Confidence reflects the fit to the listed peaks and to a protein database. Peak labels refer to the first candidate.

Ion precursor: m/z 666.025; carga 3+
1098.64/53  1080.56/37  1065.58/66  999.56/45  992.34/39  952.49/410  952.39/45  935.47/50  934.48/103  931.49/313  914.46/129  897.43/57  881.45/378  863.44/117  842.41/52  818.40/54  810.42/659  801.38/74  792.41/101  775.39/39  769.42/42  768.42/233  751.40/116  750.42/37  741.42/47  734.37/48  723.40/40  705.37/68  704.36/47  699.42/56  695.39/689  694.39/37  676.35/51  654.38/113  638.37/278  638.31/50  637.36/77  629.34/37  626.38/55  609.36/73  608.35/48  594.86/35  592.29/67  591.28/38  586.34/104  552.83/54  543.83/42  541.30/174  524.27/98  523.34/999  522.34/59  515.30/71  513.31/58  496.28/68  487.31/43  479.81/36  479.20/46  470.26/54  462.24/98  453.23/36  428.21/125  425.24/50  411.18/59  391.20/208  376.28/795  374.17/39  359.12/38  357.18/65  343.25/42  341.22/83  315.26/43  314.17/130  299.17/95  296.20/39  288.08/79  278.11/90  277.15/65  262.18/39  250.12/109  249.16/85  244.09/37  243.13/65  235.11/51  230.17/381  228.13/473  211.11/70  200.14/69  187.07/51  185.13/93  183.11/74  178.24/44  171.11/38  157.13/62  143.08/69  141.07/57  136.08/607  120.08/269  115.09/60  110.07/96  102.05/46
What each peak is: 376.28 (y1); 523.34 (y2); 262.18 (y2(2+)); 638.37 (y3); 695.39 (y4); 810.42 (y5); 881.45 (y6); 952.49 (y7); 1065.58 (y8); 228.13 (b2); 341.22 (b3); 470.26 (b4); 541.30 (b5); 654.38 (b6); 768.42 (b7); 931.49 (b8); 792.41 (y5-H2O); 863.44 (y6-H2O); 934.48 (y7-H2O); 935.47 (y7-NH3); 211.11 (b2-NH3); 453.23 (b4-NH3); 524.27 (b5-NH3); 637.36 (b6-NH3); 750.42 (b7-H2O); 751.40 (b7-NH3); 914.46 (b8-NH3); 200.14 (a2); 513.31 (a5); 626.38 (a6); 115.09 (AA-CO internal); 143.08 (AA internal); 157.13 (AI-CO internal); 185.13 (AI internal); 187.07 (AD internal); 243.13 (LE internal); 244.09 (ADG internal); 249.16 (YL-CO internal); 250.12 (NY-CO internal); 277.15 (YL internal); 278.11 (NY internal); 288.08 (DGD internal); 299.17 (AIN internal); 314.17 (LEA internal); 357.18 (NLE internal); 359.12 (ADGD internal); 391.20 (INY internal); 428.21 (NLEA internal); 462.24 (AINY internal); 102.05 (E immonium); 120.08 (F immonium); 136.08 (Y immonium); 230.17 (whole tag)
Match: LNLEAINYLAADGDFK[+229.1629]
Estimated confidence: very high
Mods: a TMT 6/10/11-plex tag on K16
Chemical formula: C88[13C]4H143N20[15N]O28
From protein: Galectin (LGALS1, A0ABI8A295)
Location: 178-193
Neutral mass: 1995.053 Da
Order taken from the database: L1-N2

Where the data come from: The sample was prepared from Felis catus. Recorded for this sample: material: kidney medulla. Enzyme: trypsin. Tandem mass spectra were obtained on Orbitrap Fusion Lumos.